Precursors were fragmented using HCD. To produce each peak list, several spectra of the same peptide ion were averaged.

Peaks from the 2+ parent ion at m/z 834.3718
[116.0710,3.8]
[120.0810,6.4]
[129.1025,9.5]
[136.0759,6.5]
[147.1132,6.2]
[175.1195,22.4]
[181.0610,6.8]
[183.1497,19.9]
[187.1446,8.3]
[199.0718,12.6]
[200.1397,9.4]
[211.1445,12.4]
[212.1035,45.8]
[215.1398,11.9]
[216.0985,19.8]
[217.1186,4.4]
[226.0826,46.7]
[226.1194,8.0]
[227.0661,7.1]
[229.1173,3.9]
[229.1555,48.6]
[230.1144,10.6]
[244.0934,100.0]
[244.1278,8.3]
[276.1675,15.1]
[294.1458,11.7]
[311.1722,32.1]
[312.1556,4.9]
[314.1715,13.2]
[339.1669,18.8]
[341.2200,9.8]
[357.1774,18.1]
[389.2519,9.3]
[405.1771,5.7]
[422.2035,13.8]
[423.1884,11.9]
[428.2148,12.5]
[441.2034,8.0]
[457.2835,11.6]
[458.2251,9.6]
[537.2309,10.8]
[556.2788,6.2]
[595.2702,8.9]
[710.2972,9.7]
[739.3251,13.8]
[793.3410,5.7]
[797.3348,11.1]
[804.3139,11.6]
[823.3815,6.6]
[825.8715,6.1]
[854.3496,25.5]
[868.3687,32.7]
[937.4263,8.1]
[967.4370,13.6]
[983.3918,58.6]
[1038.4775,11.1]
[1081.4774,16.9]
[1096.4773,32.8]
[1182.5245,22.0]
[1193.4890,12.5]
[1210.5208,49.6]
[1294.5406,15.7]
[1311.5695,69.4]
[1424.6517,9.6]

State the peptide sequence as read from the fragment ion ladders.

Precursor neutral mass is 1666.729 Da (m/z 834.3718, charge state 2+).

From the C-terminus, the y series, with water plus one proton (19.018) as its origin:
y1 175.1195: +156.1017 = R
y2 276.1675: +101.0480 = T
y3 389.2519: +113.0844 = L/I
y4 797.3348: +408.0829 = C(+305.07)
y5 868.3687: +71.0339 = A
y6 983.3918: +115.0231 = D
y7 1096.4773: +113.0855 = L/I
y8 1210.5208: +114.0435 = N
y9 1311.5695: +101.0487 = T
y10 1424.6517: +113.0822 = L/I
Interval from the last y ion to the full peptide (MH+): 243.08 = perhaps D + Q, or E + N, or G + W (order unknown)

From the N-terminus, the b series, with one proton (1.007) as its origin:
b2 244.0934: +243.0861 = perhaps D + Q, or E + N, or G + W (order unknown)
b3 357.1774: +113.0840 = L/I
b4 458.2251: +101.0477 = T

These singly charged ions give only part of the sequence: [gap 243.0861]LTNLDAC[Glutathione]LTR. Read L as L or I.

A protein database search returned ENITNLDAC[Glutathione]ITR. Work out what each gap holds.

Gap 243.0861 -> EN (243.086)
Peptide mass: 1666.729 Da (calculated).

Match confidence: very strong, 99%
Labelled peaks:
- 175.12: y1 +R
- 276.17: y2 +T
- 389.25: y3 +I
- 797.33: y4 +C[Glutathione]
- 868.37: y5 +A
- 983.39: y6 +D
- 1096.48: y7 +L
- 1210.52: y8 +N
- 1311.57: y9 +T
- 1424.65: y10 +I
- 244.09: b2 +EN
- 357.18: b3 +I
- 458.23: b4 +T
- 1193.49: y8-NH3
- 1294.54: y9-NH3
- 226.08: b2-H2O
- 227.07: b2-NH3
- 339.17: b3-H2O
- 441.20: b4-NH3
- 216.10: a2
- 187.14: int. IT-CO
- 215.14: int. IT
- 229.12: int. LD